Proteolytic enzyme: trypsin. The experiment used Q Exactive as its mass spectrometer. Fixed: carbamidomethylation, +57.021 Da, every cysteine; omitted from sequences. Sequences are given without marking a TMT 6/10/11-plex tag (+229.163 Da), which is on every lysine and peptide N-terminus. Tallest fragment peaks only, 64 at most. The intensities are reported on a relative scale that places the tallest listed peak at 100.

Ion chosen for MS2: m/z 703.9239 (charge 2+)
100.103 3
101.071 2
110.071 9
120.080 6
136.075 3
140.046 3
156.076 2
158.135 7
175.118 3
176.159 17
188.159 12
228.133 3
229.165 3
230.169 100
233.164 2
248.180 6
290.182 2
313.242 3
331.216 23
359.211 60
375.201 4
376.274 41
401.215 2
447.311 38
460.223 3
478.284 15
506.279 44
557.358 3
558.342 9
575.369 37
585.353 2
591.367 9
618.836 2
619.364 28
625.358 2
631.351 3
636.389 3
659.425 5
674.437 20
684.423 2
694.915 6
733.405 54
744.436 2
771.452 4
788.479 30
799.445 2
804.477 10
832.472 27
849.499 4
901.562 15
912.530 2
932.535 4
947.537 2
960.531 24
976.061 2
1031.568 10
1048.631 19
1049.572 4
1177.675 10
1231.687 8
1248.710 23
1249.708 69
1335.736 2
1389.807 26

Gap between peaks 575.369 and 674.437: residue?
The difference is 99.068, which corresponds to valine (V), residue mass 99.068.

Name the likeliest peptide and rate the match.
1. EFLNVQAK, confident

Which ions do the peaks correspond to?
| m/z | ion |
|---|---|
| 376.27 | y1 |
| 447.31 | y2 |
| 575.37 | y3 |
| 674.44 | y4 |
| 788.48 | y5 |
| 901.56 | y6 |
| 1048.63 | y7 |
| 359.21 | b1 |
| 506.28 | b2 |
| 619.36 | b3 |
| 733.41 | b4 |
| 832.47 | b5 |
| 960.53 | b6 |
| 1031.57 | b7 |
| 557.36 | y3-H2O |
| 558.34 | y3-NH3 |
| 771.45 | y5-NH3 |
| 331.22 | a1 |
| 478.28 | a2 |
| 591.37 | a3 |
| 804.48 | a5 |
| 932.54 | a6 |
| 694.92 | parent-H2O^2 |
| 228.13 | int LN |
| 375.20 | int FLN |
| 101.07 | Imm-Q |
| 120.08 | Imm-F |
| 230.17 | tag ion |